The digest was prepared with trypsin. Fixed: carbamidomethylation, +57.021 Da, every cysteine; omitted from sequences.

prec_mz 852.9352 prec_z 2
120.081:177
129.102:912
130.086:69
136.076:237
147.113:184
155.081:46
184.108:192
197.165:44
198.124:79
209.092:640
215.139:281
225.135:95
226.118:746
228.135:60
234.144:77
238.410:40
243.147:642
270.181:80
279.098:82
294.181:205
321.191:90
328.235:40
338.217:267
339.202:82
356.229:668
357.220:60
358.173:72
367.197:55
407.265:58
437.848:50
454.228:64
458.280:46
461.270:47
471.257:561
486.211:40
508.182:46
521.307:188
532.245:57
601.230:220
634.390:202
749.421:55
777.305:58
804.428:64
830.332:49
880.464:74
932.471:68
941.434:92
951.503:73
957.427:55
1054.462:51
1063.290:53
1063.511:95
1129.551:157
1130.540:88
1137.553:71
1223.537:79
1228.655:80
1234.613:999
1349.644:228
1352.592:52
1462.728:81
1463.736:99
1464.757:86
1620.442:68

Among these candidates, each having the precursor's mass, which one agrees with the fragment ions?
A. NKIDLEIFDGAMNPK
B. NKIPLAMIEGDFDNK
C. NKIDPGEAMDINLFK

C
Matched fragment ions of the b and y series: 7 for A, 5 for B and 15 for C.

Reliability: near certain, 99%
Ion assignments: F immonium = 120.081; y1-18 = 129.102; y1-17 = 130.086; y1 = 147.113; int. PG = 155.081; b2-18 = 225.135; b2-17 = 226.118; int. IN = 228.135; b2 = 243.147; y2 = 294.181; a3 = 328.235; b3-18 = 338.217; b3-17 = 339.202; b3 = 356.229; y3 = 407.265; b4-17 = 454.228; b4 = 471.257; y4 = 521.307; int. PGEAMD = 601.230; y5 = 634.390; y6 = 749.421; y7 = 880.464; y8 = 951.503; b10-17 = 1054.462; y9-17 = 1063.511; y10 = 1137.553; y11 = 1234.613; y12 = 1349.644; y13 = 1462.728; y13+i = 1463.736